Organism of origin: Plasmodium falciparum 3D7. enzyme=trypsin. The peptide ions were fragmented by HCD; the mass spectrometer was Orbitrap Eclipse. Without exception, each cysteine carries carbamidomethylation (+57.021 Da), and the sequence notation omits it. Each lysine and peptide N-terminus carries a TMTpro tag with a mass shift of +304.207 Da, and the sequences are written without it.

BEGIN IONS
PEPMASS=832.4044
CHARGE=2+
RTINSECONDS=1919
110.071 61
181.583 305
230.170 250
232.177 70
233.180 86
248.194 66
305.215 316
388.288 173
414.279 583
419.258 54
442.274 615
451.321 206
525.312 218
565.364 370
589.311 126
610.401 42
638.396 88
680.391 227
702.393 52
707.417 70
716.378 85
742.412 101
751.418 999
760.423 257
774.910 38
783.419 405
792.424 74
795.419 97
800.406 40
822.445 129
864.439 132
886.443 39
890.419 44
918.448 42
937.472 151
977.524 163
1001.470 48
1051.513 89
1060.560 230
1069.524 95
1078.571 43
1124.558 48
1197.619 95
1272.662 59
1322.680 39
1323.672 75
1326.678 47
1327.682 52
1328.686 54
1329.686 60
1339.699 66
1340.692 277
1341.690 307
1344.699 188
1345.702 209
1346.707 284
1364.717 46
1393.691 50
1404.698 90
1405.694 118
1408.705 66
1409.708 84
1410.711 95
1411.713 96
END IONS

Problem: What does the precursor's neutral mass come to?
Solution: 1662.794 Da = 2 × (m/z − 1.00728).

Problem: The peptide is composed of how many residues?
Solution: It contains 8 residues.

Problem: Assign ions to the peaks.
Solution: 451.321 y_1, 565.364 y_2, 680.391 y_3, 795.419 y_4, 442.274 b_1, 589.311 b_2, 702.393 b_3, 864.439 y_5-H3PO4, 977.524 y_6-H3PO4, 1124.558 y_7-H3PO4, 525.312 b_2-CH4SO, 638.396 b_3-CH4SO, 886.443 b_5-H3PO4, 1001.470 b_6-H3PO4, 414.279 a_1, 783.419 parent-H3PO4++, 800.406 parent-CH4SO++, 110.071 imm H, 305.215 intact tag

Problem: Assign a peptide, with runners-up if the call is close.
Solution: HM(+15.99)LS(+79.97)DDNK
Match confidence: confident

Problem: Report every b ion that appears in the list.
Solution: b1, b2 and b3.